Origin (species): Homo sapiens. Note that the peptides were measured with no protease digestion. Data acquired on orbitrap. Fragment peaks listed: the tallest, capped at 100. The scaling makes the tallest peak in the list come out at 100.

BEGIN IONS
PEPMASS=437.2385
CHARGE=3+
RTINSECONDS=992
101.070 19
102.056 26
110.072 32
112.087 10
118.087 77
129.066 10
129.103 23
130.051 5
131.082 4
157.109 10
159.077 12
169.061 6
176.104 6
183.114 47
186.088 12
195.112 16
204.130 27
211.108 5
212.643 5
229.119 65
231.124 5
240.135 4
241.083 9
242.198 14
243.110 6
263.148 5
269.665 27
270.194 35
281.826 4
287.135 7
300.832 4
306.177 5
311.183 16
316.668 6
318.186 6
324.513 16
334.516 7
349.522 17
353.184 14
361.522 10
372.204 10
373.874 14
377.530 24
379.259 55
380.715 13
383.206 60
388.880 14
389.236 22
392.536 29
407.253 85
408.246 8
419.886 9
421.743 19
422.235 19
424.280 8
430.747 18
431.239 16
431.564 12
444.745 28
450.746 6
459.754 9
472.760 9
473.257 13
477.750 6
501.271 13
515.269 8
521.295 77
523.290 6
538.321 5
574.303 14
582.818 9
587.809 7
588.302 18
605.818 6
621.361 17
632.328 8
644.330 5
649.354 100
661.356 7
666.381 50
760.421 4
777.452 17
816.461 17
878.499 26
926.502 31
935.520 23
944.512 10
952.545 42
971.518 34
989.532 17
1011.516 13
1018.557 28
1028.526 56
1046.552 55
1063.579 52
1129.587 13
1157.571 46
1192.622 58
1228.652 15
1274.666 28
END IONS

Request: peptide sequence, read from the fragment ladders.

The precursor ion (m/z 437.2385, charge 3+) has a neutral mass of 1308.694 Da.

For the b series, read from the N-terminus and start from a proton (1.007):
b2 270.194: +269.187 = maybe L/I + R; order not shown
b3 407.253: +137.059 = H
b4 521.295: +114.042 = N
b5 649.354: +128.059 = Q
b6 777.452: +128.098 = K
b7 878.499: +101.047 = T
b8 935.520: +57.021 = G
b9 1063.579: +128.059 = Q
b10 1192.622: +129.043 = E
From the end of the b ladder to the whole peptide (MH+, less water): 99.07 = V

Reading, N- to C-terminus: [269.187]HNQKTGQEV (unresolved stretches are given as masses).

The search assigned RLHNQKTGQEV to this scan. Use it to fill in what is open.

Gap 269.187 -> RL (269.185)
The peptide's calculated mass is 1308.690 Da.

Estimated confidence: 0.99
Annotation: 118.087: y1; 661.356: y6; 270.194: b2; 407.253: b3; 204.130: b3 2+; 521.295: b4; 649.354: b5; 777.452: b6; 878.499: b7; 935.520: b8; 1063.579: b9; 1192.622: b10; 229.119: y2-H2O; 644.330: y6-NH3; 632.328: b5-NH3; 316.668: b5-NH3 2+; 760.421: b6-NH3; 380.715: b6-NH3 2+; 430.747: b7-H2O 2+; 459.754: b8-NH3 2+; 1046.552: b9-NH3; 523.290: b9-H2O 2+; 587.809: b10-H2O 2+; 588.302: b10-NH3 2+; 242.198: a2; 379.259: a3; 621.361: a5; 431.239: precursor-H2O 3+; 431.564: precursor-NH3 3+; 131.082: int. TG-CO; 159.077: int. TG; 186.088: int. GQ; 243.110: int. NQ; 287.135: int. TGQ; 101.070: imm(Q); 102.056: imm(E); 110.072: imm(H); 112.087: imm(R-NH3)